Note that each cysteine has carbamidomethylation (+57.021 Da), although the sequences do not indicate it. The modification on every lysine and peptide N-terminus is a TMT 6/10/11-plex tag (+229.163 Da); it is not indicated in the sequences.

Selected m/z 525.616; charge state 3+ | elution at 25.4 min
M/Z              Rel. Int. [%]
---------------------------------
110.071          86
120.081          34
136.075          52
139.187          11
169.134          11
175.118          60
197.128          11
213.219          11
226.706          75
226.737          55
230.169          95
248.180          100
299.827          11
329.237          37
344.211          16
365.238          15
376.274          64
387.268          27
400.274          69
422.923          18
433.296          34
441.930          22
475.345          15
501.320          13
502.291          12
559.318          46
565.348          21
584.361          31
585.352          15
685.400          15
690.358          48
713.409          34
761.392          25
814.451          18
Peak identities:
175.12	y1+
387.27	y3+
502.29	y4+
559.32	y5+
690.36	y6+
761.39	y7+
329.24	b1+
400.27	b2+
584.36	b4+
713.41	b5+
814.45	b6+
685.40	a5+
230.17	cleaved tag
Shortlist:
1. VAPSETAMGDVLR (high)
Modifications: only the fixed ones
Elemental formula: C64[13C]4H116N17[15N]O22S
Explained intensity: 43%
Bond coverage: 10 of 12
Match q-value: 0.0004
Measured neutral mass: 1573.826 Da

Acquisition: The biological source of the sample is Arabidopsis thaliana. Sample details: material: whole seedlings. Cleaved with trypsin. The measurements used Q Exactive as the mass spectrometer and HCD for fragmentation.